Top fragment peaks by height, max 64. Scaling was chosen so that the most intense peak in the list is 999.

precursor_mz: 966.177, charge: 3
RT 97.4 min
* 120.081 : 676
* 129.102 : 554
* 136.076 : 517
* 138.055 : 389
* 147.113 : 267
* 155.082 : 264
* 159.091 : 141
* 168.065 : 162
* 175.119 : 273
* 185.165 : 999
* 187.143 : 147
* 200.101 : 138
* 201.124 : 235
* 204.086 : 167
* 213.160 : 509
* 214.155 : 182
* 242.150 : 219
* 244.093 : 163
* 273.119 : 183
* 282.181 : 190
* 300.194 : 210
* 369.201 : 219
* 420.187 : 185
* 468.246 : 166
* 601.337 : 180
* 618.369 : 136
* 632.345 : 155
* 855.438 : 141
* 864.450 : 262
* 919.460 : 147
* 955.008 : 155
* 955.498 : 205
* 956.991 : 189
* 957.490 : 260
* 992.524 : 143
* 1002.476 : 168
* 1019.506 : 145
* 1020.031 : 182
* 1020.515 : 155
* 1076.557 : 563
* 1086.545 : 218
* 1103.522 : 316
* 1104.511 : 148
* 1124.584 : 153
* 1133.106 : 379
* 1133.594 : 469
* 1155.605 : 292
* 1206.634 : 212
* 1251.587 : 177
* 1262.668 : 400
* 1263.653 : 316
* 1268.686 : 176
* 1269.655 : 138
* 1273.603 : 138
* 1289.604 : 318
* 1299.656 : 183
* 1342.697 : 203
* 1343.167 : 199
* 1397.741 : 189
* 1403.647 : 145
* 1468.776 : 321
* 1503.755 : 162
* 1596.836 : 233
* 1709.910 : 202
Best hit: VLSANFINEAQLQAELYKMDLTGSLK
Confidence: 99%
Chemical formula: C129H210N32O41S | Share of listed intensity explained: 57% | Backbone bonds with an ion: 15 of 25 | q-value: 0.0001 | Protein match: Vitellogenin domain-containing protein (apobb.1, A0A8C4GX89) | Residues: 1697-1722
Assignments:
- y1, 147.113
- y8, 864.450
- y10, 1155.605
- y11, 1268.686
- y12, 1397.741
- y13, 1468.776
- y14, 1596.836
- y15, 1709.910
- y17++, 955.008
- y19++, 1076.557
- y20++, 1133.106
- y21++, 1206.634
- y22++, 1263.653
- y24++, 1342.697
- b2, 213.160
- b3, 300.194
- b6, 632.345
- y1-H2O, 129.102
- y20-NH3++, 1124.584
- b3-H2O, 282.181
- b5-NH3, 468.246
- a2, 185.165
- int AQ, 200.101
- int LS, 201.124
- int QL-CO, 214.155
- int QL, 242.150
- int NE, 244.093
- int SAN, 273.119
- int SANF, 420.187
- imm(F), 120.081
- imm(Y), 136.076

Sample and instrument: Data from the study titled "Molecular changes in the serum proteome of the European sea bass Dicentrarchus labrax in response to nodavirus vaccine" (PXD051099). Origin (species): Dicentrarchus labrax. The study characterises the serum proteome of European sea bass by shotgun proteomics and compares serum from fish vaccinated against red-spotted grouper nervous necrosis nodavirus (RGNNV) with serum from unvaccinated fish. Sample details: material: blood serum. Digested with trypsin. Mass spectrometer: Orbitrap Exploris 480.